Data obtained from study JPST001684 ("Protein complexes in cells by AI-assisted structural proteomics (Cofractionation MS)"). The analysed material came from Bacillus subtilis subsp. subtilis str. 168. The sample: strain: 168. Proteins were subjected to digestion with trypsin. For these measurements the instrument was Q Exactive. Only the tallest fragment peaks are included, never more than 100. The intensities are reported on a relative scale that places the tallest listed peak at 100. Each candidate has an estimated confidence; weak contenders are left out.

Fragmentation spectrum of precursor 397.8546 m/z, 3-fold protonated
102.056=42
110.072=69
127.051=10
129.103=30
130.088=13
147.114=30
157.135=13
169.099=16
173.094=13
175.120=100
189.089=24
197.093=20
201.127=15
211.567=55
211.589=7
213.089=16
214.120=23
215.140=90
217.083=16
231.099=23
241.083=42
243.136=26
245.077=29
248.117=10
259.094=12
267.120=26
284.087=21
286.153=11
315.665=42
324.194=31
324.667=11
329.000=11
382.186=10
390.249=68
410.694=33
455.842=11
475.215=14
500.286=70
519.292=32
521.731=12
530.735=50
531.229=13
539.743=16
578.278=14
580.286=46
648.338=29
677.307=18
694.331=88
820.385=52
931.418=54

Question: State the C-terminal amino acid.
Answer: That is arginine (R).

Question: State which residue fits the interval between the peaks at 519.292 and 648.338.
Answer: The gap equals 129.046 and corresponds to glutamate (E), which has a residue mass of 129.043.

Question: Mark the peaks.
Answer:
m/z 175.120: y1 +R
m/z 390.249: y3 +SK
m/z 519.292: y4 +E
m/z 648.338: y5 +E
m/z 324.667: y5 2+
m/z 382.186: y6 2+ +D
m/z 820.385: y7 +G
m/z 410.694: y7 2+
m/z 475.215: y8 2+ +E
m/z 539.743: y9 2+ +E
m/z 243.136: b2 +IE
m/z 315.665: y5-H2O 2+
m/z 931.418: y8-H2O
m/z 530.735: y9-H2O 2+
m/z 531.229: y9-NH3 2+
m/z 215.140: a2
m/z 189.089: int ES-CO
m/z 217.083: int ES
m/z 231.099: int EE-CO
m/z 241.083: int EE-H2O
m/z 245.077: int DE
m/z 259.094: int EE
m/z 102.056: imm(E)

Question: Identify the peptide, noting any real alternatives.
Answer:
#1 IEEGDEESKR, probability 0.99

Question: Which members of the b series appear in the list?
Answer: b2.